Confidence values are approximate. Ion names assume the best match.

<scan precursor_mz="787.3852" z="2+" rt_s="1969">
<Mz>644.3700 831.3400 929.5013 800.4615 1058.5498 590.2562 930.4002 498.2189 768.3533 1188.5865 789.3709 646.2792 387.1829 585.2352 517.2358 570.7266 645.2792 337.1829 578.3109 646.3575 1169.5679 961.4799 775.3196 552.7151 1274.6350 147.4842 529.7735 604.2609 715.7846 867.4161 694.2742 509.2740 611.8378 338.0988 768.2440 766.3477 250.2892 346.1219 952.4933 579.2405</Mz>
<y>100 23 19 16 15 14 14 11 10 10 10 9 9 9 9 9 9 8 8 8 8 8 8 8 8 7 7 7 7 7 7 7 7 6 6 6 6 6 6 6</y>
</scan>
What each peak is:
644.37	y6
800.46	y8 +GV
929.50	y9 +E
1058.55	y10 +E
529.77	y10(2+)
1274.64	y12 +SE
387.18	b3 +(cam)-LES
645.28	b5 +EE
831.34	b7 +EG
930.40	b8 +V
1169.57	y11-H2O
498.22	b4-H2O
346.12	int ESE
Matches:
* (cam)-LESEEEGVPSTAIR 75%
Precursor neutral mass: 1572.756 Da

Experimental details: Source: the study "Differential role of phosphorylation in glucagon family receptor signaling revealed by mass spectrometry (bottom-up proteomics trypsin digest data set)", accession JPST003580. Taxonomy: Homo sapiens. Digestion enzyme: trypsin.